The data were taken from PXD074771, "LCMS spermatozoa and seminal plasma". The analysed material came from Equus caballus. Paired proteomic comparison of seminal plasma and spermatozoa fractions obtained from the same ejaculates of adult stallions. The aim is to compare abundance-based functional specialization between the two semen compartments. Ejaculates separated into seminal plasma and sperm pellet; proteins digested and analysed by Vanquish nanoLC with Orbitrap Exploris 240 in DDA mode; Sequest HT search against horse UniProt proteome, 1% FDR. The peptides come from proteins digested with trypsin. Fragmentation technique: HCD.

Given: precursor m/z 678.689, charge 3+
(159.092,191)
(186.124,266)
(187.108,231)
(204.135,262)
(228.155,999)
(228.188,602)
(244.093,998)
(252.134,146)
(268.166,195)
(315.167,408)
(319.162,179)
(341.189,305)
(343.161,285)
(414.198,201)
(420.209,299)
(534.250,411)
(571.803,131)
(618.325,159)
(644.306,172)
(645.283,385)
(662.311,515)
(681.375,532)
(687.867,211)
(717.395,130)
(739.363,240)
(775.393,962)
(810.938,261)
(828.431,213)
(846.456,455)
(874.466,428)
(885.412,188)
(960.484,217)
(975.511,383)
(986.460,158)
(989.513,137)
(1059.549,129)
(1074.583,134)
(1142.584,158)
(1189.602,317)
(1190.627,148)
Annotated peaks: {"y2-H2O": 186.124, "y2-NH3": 187.108, "y2": 204.135, "b3": 244.093, "a4": 315.167, "y3": 319.162, "b4": 343.161, "b5": 414.198, "y4": 420.209, "y5": 534.250, "b11-H2O++": 571.803, "y6-H2O": 644.306, "y6-NH3": 645.283, "y6": 662.311, "y12++": 687.867, "y7": 775.393, "y14++": 810.938, "b8-NH3": 828.431, "y15++": 846.456, "y8": 874.466, "b9": 960.484, "y9": 975.511, "b10": 1059.549, "y10": 1074.583, "b11-H2O": 1142.584, "y11": 1189.602}
Matches:
1) AGDVAFVK(+57.02)DVTVLQNTDGK, very likely, 90%
Modifications: carbamidomethylation on K8
Calculated mass: 2033.0429 Da
Matched intensity: 68%
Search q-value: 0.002
Source protein: Lactotransferrin (LTF, O77811)
Species: Equus caballus
Observed mass: 2033.045 Da